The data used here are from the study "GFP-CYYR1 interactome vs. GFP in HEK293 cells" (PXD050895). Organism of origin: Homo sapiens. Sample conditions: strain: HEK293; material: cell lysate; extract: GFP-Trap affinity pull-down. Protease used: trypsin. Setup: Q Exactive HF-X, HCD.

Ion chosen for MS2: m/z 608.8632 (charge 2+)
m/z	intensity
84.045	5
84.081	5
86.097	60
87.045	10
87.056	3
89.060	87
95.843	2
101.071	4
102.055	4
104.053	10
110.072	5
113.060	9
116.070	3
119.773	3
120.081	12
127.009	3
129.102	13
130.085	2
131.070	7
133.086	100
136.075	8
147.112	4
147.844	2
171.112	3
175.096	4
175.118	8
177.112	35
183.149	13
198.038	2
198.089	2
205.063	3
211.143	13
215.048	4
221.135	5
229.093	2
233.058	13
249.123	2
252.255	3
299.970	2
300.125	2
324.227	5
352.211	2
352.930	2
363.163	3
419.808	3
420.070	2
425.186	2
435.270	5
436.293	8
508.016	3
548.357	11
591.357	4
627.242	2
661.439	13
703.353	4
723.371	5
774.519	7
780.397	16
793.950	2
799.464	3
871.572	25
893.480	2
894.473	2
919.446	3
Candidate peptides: {"ECLPLIIFLR": "probable"}
Formula: C58H97N13O13S
Precursor mass error: +5.7 ppm
Explained intensity: 30%
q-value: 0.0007
Protein: Small ribosomal subunit protein eS4, X isoform (RPS4X, P62701)
Position in protein: 40-49
Organism: Homo sapiens
Neutral mass: 1215.712 Da
Residues whose order the peaks leave open: E1-C2, F8-L9
Ions assigned: imm. L/I at 86.097; y7 at 871.572; y5 at 661.439; b2 at 233.058; imm. F at 120.081; y4 at 548.357; y7^2 at 436.293; y1 at 175.118; y6 at 774.519; y3 at 435.270; imm. E-H2O at 84.045; int(LPL) at 324.227; a1 at 102.055; b2-H2O at 215.048; a2 at 205.063; b4-H2O at 425.186